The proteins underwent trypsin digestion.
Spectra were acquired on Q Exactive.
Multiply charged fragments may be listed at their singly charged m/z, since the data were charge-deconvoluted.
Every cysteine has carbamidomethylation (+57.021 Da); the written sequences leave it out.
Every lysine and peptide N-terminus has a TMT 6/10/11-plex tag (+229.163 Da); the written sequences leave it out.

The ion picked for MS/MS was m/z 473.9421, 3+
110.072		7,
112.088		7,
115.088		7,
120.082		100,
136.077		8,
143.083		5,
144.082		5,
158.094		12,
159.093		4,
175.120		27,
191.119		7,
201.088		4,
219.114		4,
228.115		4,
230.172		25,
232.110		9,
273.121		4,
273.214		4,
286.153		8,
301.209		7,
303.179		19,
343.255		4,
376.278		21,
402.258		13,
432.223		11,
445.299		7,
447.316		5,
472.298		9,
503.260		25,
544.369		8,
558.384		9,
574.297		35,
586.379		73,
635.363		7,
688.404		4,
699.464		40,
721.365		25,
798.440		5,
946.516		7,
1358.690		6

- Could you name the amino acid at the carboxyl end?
  It is arginine (R).

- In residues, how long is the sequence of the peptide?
  It contains 12 residues.

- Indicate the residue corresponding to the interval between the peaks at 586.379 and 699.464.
  The gap is 113.085, which matches leucine or isoleucine (L/I), residue mass 113.084.

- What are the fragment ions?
  175.120 = y1+ +R; 303.179 = y3+ +GA; 432.223 = y4+ +E; 503.260 = y5+ +A; 574.297 = y6+ +A; 721.365 = y7+ +F; 301.209 = b1+ +A; 402.258 = b2+ +T; 586.379 = b4+ +AL; 699.464 = b5+ +L; 158.094 = y1-NH3+; 286.153 = y3-NH3+; 273.214 = a1+; 445.299 = a3+; 558.384 = a4+; 115.088 = internal-AA-CO; 143.083 = internal-AA; 191.119 = internal-FA-CO; 201.088 = internal-AE; 219.114 = internal-FA; 112.088 = R-NH3 immonium; 120.082 = F immonium; 230.172 = whole tag

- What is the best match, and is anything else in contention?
  #1 ATALLFAAEGAR: 0.99

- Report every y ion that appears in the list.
  y1, y3, y4, y5, y6 and y7.

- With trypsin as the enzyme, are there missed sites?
  Count: 0.